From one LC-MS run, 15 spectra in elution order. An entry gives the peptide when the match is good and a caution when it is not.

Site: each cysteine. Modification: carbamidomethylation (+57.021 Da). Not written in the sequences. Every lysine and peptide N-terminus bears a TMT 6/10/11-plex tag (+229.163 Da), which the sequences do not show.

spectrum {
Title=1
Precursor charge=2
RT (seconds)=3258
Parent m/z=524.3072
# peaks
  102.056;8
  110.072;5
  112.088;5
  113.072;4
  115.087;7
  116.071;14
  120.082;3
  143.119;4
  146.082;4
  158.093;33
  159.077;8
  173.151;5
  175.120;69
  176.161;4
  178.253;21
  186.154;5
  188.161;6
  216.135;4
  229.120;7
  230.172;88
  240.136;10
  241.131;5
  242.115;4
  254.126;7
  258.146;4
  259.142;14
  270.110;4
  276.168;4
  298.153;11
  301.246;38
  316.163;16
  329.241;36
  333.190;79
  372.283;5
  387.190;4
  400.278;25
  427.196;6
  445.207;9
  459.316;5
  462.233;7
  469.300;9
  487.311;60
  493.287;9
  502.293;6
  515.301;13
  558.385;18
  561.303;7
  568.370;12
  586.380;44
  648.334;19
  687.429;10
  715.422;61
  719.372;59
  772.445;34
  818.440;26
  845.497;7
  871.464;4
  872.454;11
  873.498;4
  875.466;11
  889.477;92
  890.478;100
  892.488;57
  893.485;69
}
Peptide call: unassigned

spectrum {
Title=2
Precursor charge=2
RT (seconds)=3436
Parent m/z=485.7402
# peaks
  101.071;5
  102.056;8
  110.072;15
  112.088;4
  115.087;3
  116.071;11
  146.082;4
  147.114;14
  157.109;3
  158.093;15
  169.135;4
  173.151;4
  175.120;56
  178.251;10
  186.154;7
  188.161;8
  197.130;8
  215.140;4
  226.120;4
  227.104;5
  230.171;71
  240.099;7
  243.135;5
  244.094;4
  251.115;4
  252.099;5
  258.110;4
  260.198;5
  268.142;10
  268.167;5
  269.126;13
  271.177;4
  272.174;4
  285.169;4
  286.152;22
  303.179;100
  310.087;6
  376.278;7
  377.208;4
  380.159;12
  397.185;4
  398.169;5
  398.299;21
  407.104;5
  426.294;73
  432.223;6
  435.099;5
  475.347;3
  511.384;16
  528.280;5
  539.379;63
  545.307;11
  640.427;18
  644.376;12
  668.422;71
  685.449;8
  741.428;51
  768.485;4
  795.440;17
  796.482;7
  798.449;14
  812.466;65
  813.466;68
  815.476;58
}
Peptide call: unknown

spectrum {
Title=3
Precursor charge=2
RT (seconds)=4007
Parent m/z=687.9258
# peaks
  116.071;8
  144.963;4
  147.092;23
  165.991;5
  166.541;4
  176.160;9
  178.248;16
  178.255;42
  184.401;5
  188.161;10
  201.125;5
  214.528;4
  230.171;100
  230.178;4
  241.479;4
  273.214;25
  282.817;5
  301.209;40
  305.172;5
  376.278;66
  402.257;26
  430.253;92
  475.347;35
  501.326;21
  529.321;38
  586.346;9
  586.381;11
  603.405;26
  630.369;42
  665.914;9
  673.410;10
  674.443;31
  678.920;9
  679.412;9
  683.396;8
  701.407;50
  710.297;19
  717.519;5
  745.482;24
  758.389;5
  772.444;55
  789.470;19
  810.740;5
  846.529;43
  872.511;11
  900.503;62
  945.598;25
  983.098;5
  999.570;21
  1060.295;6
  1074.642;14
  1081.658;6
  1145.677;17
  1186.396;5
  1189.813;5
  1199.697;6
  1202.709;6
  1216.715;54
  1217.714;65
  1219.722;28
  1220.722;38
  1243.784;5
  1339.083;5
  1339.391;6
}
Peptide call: AEVTAAQVK
Confidence: 0.99
Matched peaks: intact tag (230.171) | b2 (430.253) | y1 (376.278) | b7 (900.503) | b6 (772.444) | b5 (701.407) | y6 (846.529) | b4 (630.369) | b1 (301.209) | b3 (529.321) | y2 (475.347) | y4 (674.443) | y3 (603.405) | a2 (402.257) | a1 (273.214) | y7 (945.598) | y5 (745.482) | b8 (999.570) | a3 (501.326) | y8 (1074.642) | a7 (872.511) | y3-NH3 (586.381) | a5 (673.410) | p-H2O^2 (678.920) | p-NH3^2 (679.412) | b5-H2O (683.396) | internal VT (201.125)

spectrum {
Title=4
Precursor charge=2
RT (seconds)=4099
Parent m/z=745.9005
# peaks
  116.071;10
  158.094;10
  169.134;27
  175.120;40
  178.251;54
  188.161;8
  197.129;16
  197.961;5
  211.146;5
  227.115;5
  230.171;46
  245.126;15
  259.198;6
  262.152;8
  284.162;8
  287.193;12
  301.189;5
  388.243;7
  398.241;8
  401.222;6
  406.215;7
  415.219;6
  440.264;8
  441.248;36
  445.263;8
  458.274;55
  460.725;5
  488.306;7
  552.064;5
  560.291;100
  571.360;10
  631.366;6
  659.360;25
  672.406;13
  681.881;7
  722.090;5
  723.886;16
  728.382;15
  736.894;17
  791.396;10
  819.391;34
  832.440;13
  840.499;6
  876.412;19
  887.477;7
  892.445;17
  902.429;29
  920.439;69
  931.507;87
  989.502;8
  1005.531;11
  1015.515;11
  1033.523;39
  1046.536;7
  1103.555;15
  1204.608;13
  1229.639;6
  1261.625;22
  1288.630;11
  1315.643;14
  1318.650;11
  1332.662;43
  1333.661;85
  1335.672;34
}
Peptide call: GTGDVCTIPVSR
Confidence: 0.99
Matched peaks: b4 (560.291) | y8 (931.507) | b7 (920.439) | y4 (458.274) | intact tag (230.171) | y1 (175.120) | b8 (1033.523) | y4-NH3 (441.248) | b6 (819.391) | b7-H2O (902.429) | internal PV-CO (169.134) | b5 (659.360) | a7 (892.445) | p-H2O^2 (736.894) | internal PV (197.129) | y10 (1103.555) | y2-NH3 (245.126) | y11 (1204.608) | y7 (832.440) | y6 (672.406) | b1 (287.193) | a8 (1005.531) | b8-H2O (1015.515) | y5 (571.360) | y1-NH3 (158.094) | a6 (791.396) | y4-H2O (440.264) | b3 (445.263) | internal PVS (284.162) | y2 (262.152) | y9 (1046.536) | b2 (388.243) | a5 (631.366) | a1 (259.198) | b10 (1229.639) | internal IP (211.146)

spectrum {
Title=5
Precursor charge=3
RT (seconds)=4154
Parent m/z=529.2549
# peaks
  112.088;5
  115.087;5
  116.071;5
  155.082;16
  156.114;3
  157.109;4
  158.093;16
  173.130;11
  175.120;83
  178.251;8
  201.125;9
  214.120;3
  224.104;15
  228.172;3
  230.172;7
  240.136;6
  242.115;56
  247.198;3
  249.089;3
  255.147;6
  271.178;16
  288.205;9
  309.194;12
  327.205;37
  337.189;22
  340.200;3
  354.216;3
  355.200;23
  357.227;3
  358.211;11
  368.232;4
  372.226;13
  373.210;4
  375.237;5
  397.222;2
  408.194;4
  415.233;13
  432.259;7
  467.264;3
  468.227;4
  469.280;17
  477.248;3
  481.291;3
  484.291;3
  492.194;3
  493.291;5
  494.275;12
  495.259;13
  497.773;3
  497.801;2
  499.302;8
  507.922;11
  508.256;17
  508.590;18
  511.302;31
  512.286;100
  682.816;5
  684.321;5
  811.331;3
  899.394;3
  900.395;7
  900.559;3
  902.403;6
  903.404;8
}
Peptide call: unassigned

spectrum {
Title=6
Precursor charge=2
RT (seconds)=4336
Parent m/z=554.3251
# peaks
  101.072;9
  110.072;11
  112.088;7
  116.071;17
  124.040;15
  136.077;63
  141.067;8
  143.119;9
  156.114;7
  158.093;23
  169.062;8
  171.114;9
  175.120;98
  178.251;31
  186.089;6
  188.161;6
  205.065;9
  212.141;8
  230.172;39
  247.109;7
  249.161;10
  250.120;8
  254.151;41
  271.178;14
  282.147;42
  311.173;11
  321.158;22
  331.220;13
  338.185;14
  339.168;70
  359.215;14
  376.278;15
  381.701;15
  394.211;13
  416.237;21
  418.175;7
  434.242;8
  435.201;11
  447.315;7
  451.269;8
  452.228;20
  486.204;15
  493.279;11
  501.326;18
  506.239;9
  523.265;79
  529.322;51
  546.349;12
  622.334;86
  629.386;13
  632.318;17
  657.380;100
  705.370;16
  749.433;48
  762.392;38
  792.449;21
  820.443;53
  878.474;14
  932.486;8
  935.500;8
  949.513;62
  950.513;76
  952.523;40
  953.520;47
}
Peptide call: EGLQYIR
Confidence: 0.98
Matched peaks: b4 (657.380) | y1 (175.120) | imm(Y) (136.077) | b5 (820.443) | b3 (529.322) | y6 (749.433) | intact tag (230.172) | y1-NH3 (158.093) | a5 (792.449) | b2 (416.237) | a3 (501.326) | b1 (359.215) | y2-NH3 (271.178) | a4 (629.386) | a1 (331.220) | imm(Q) (101.072) | y3-NH3 (434.242) | y3 (451.269) | imm(R-NH3) (112.088)

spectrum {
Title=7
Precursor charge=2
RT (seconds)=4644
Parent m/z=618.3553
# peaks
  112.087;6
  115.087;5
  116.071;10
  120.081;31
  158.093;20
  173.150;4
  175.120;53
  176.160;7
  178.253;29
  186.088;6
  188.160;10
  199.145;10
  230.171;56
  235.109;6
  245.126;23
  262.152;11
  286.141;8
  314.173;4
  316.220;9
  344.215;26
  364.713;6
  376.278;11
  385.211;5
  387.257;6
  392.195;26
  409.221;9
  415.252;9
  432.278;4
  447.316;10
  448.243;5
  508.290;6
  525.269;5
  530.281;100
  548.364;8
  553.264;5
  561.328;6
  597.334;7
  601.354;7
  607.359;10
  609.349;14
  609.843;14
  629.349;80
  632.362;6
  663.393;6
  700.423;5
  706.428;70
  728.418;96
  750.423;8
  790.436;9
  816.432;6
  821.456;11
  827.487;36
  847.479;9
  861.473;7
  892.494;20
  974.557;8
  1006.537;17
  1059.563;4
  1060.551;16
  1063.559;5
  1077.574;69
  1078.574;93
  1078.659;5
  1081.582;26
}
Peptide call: NADVVVFSR
Confidence: 0.99
Matched peaks: b3 (530.281) | b5 (728.418) | b4 (629.349) | y6 (706.428) | intact tag (230.171) | y1 (175.120) | b6 (827.487) | imm(F) (120.081) | y3-NH3 (392.195) | b1 (344.215) | y2-NH3 (245.126) | y1-NH3 (158.093) | y8 (892.494) | p-H2O^2 (609.349) | p-NH3^2 (609.843) | y2 (262.152) | y7 (821.456) | y5 (607.359) | internal VV (199.145) | y3 (409.221) | b2 (415.252) | a1 (316.220) | b7 (974.557) | internal ADV (286.141) | a4 (601.354) | a2 (387.257) | y4 (508.290) | internal FS (235.109) | imm(R-NH3) (112.087) | a5 (700.423) | internal ADVV (385.211) | internal DVV (314.173)

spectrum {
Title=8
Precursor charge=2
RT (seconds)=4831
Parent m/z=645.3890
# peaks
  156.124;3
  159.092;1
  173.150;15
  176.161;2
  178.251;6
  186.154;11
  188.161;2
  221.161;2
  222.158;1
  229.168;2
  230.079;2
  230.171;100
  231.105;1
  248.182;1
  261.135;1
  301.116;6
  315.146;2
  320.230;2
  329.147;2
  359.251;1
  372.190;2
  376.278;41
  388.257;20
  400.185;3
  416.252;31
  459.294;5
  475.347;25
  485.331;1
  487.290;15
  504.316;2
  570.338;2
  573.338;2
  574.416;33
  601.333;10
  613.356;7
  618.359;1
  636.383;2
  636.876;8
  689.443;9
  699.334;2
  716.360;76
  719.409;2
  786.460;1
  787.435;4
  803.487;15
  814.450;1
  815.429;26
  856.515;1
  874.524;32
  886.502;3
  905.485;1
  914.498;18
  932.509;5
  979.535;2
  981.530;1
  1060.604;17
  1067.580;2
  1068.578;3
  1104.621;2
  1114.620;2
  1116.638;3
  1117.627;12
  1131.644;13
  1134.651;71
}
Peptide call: WANDVVK
Confidence: 0.99
Matched peaks: intact tag (230.171) | b4 (716.360) | y1 (376.278) | y3 (574.416) | y6 (874.524) | b1 (416.252) | b5 (815.429) | y2 (475.347) | a1 (388.257) | b6 (914.498) | b2 (487.290) | y5 (803.487) | b3 (601.333) | y4 (689.443) | p-NH3^2 (636.876) | internal AND (301.116) | a2 (459.294) | a5 (787.435) | a6 (886.502) | internal ANDV (400.185) | internal NDV (329.147) | b4-NH3 (699.334) | a3 (573.338) | p-H2O^2 (636.383) | internal ND (230.079) | imm(W) (159.092) | y5-NH3 (786.460) | y1-NH3 (359.251) | y6-H2O (856.515)

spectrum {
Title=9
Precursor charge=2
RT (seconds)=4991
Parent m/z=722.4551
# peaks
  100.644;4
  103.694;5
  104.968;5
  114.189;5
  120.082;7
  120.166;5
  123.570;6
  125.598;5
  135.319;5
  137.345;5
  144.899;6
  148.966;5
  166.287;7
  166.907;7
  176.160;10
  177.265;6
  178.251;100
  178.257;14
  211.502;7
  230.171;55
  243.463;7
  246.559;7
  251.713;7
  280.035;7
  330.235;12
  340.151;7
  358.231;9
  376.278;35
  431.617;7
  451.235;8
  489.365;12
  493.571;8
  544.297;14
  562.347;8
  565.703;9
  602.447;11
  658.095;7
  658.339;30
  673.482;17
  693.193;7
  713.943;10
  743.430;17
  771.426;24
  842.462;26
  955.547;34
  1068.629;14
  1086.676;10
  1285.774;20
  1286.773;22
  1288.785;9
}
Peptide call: QGENIALIK
Confidence: 0.99
Matched peaks: intact tag (230.171) | y1 (376.278) | b7 (955.547) | b4 (658.339) | b6 (842.462) | b5 (771.426) | y4 (673.482) | a5 (743.430) | b8 (1068.629) | b3 (544.297) | a1 (330.235) | y2 (489.365) | y3 (602.447) | y8 (1086.676) | p-NH3^2 (713.943) | b1 (358.231)

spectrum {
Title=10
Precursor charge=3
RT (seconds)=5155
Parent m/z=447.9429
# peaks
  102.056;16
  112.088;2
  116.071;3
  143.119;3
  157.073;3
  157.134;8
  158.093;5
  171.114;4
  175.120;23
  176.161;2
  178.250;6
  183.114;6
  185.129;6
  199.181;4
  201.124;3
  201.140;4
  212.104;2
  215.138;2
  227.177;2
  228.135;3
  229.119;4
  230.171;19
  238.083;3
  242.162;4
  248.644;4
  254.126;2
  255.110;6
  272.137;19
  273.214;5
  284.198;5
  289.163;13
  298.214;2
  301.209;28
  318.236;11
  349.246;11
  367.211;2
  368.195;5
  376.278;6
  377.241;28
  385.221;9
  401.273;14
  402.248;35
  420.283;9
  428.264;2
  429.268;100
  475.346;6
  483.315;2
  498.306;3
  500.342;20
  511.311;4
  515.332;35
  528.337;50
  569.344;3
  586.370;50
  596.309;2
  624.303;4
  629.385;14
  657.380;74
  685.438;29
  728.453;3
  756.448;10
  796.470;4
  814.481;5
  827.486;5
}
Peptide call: AQVEVALLNR
Confidence: 0.99
Matched peaks: b2 (429.268) | b4 (657.380) | b3 (528.337) | y5 (586.370) | y4 (515.332) | y3 (402.248) | y6 (685.438) | b1 (301.209) | y1 (175.120) | a3 (500.342) | y2-NH3 (272.137) | intact tag (230.171) | imm(E) (102.056) | a4 (629.385) | a2 (401.273) | y2 (289.163) | b5 (756.448) | y3-NH3 (385.221) | internal AL-CO (157.134) | internal AL (185.129) | a1 (273.214) | y7 (814.481) | y1-NH3 (158.093) | b6 (827.486) | internal VAL (284.198) | y7-H2O (796.470) | internal VA (171.114) | internal LL-CO (199.181) | internal VE (229.119) | b3-NH3 (511.311) | internal QV (228.135) | a5 (728.453) | y4-NH3 (498.306) | internal VE-CO (201.124) | internal VA-CO (143.119) | y5-NH3 (569.344) | internal ALL (298.214) | internal LL (227.177) | imm(R-NH3) (112.088)

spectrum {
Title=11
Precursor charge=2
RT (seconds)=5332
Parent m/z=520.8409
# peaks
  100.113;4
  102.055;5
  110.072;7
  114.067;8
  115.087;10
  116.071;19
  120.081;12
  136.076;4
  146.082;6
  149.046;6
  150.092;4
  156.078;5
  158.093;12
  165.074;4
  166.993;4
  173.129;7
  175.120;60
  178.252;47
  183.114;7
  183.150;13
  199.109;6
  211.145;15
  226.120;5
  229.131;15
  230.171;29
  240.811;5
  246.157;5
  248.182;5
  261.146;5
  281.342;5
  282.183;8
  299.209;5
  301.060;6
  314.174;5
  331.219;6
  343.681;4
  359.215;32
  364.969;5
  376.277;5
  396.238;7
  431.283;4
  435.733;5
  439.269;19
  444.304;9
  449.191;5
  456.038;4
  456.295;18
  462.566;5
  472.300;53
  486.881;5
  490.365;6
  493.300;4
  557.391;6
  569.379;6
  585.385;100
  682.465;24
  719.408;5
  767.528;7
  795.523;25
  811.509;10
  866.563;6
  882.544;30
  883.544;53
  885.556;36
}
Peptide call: ELLPLAR
Confidence: 0.95
Matched peaks: b3 (585.385) | y1 (175.120) | b2 (472.300) | b1 (359.215) | intact tag (230.171) | b5 (795.523) | y6 (682.465) | y4-NH3 (439.269) | y4 (456.295) | internal LP (211.145) | y2-NH3 (229.131) | internal LP-CO (183.150) | y1-NH3 (158.093) | a2 (444.304) | internal PLA (282.183) | a5 (767.528) | a1 (331.219) | a3 (557.391) | b6 (866.563) | y5 (569.379) | y2 (246.157) | imm(E) (102.055)

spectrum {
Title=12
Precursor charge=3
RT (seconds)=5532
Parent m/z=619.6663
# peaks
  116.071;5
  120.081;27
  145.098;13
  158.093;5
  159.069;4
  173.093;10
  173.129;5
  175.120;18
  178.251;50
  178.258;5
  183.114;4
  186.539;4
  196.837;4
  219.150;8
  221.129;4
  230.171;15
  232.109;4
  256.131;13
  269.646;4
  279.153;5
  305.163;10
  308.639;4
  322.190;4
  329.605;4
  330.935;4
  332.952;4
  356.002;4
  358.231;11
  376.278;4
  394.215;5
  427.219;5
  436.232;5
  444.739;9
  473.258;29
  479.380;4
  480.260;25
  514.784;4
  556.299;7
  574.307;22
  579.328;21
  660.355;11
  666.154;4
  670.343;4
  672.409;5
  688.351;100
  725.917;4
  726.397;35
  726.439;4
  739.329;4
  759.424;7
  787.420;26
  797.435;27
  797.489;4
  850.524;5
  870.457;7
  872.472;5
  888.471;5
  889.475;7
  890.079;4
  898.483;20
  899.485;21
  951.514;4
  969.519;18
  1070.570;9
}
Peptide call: QDTNVTATAFVGTFR
Confidence: 0.99
Matched peaks: b4 (688.351) | y6 (726.397) | b2 (473.258) | y7 (797.435) | imm(F) (120.081) | b5 (787.420) | y4 (480.260) | b3 (574.307) | y8+i (899.485) | y5 (579.328) | y8 (898.483) | y1 (175.120) | y9 (969.519) | intact tag (230.171) | internal TA-CO (145.098) | b1 (358.231) | a4 (660.355) | internal TA (173.093) | y2-NH3 (305.163) | y10 (1070.570) | a5 (759.424) | b3-H2O (556.299) | b6-H2O (870.457) | y1-NH3 (158.093) | b6 (888.471) | b4-H2O (670.343) | y9-H2O (951.514) | y2 (322.190)

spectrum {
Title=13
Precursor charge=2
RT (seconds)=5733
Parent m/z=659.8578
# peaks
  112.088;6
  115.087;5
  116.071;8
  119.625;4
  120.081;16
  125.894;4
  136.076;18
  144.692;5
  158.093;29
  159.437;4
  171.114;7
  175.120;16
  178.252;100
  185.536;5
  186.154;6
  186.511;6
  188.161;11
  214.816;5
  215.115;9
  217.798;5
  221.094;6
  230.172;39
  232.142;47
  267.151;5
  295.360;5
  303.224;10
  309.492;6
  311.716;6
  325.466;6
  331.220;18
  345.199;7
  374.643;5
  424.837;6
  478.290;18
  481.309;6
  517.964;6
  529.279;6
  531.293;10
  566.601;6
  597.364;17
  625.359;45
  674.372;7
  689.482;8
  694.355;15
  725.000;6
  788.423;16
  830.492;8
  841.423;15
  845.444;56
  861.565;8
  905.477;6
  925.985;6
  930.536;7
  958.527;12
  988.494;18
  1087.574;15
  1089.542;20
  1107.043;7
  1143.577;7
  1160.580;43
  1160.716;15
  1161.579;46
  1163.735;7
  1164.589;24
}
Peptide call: TFFYGLEGR
Confidence: 0.99
Matched peaks: b5 (845.444) | y2 (232.142) | b3 (625.359) | intact tag (230.172) | y1-NH3 (158.093) | b2 (478.290) | b1 (331.220) | imm(Y) (136.076) | y8 (988.494) | a3 (597.364) | y1 (175.120) | b4 (788.423) | imm(F) (120.081) | y7 (841.423) | y6 (694.355) | b7 (1087.574) | b6 (958.527) | y5 (531.293) | a1 (303.224) | y2-NH3 (215.115) | a6 (930.536) | internal GL (171.114) | imm(R-NH3) (112.088) | internal YG (221.094)

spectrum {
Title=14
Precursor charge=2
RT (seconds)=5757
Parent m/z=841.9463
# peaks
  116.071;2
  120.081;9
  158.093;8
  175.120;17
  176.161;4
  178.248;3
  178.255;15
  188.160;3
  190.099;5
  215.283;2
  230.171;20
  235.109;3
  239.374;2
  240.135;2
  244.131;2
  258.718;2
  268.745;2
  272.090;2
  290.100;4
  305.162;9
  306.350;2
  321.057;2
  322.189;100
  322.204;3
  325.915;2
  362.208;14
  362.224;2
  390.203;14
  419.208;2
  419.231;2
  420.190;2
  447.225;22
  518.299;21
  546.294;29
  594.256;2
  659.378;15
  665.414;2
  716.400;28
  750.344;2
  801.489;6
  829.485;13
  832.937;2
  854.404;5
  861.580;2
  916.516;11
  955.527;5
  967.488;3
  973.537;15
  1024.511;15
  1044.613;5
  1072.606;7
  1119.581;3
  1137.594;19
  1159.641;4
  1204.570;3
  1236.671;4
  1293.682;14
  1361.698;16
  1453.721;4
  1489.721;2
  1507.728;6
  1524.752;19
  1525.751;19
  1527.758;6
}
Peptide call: CGVLGLSGVSSDFR
Confidence: 0.99
Matched peaks: y2 (322.189) | b3 (546.294) | b5 (716.400) | b2 (447.225) | a3 (518.299) | intact tag (230.171) | y11 (1137.594) | y1 (175.120) | b12 (1361.698) | y10 (1024.511) | b8 (973.537) | b4 (659.378) | b1 (390.203) | a1 (362.208) | y13 (1293.682) | b6 (829.485) | b7 (916.516) | y2-NH3 (305.162) | imm(F) (120.081) | y1-NH3 (158.093) | b9 (1072.606) | a6 (801.489) | y8 (854.404) | b8-H2O (955.527) | a9 (1044.613) | y12 (1236.671) | b10 (1159.641) | internal SSD (290.100) | y9 (967.488) | y11-H2O (1119.581) | p-H2O^2 (832.937) | internal SSD-H2O (272.090) | y5-NH3 (594.256) | internal SGV (244.131) | a2 (419.231) | y3-NH3 (420.190) | y7-NH3 (750.344) | y3-H2O (419.208)

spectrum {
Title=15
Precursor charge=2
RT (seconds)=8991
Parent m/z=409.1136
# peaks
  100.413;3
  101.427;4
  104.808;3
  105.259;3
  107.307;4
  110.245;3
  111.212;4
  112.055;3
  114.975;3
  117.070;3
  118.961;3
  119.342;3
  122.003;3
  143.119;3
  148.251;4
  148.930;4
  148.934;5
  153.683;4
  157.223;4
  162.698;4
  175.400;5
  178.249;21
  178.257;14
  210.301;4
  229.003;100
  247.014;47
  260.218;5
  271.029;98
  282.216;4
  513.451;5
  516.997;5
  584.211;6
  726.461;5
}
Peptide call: no peptide assigned

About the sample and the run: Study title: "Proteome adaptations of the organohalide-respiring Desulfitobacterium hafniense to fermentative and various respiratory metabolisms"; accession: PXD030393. The sample material stems from Desulfitobacterium hafniense DCB-2. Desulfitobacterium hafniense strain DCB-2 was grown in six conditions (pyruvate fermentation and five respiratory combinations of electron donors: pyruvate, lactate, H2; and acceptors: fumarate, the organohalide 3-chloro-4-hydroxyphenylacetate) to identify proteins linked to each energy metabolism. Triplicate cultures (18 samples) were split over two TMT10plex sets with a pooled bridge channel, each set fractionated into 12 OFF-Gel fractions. Experimental condition: strain: DCB-2; material: cells; extract: OFF-Gel peptide fraction; fraction: 08. Proteolytic enzyme: trypsin. Which instrument and fragmentation? Orbitrap Fusion Lumos and HCD.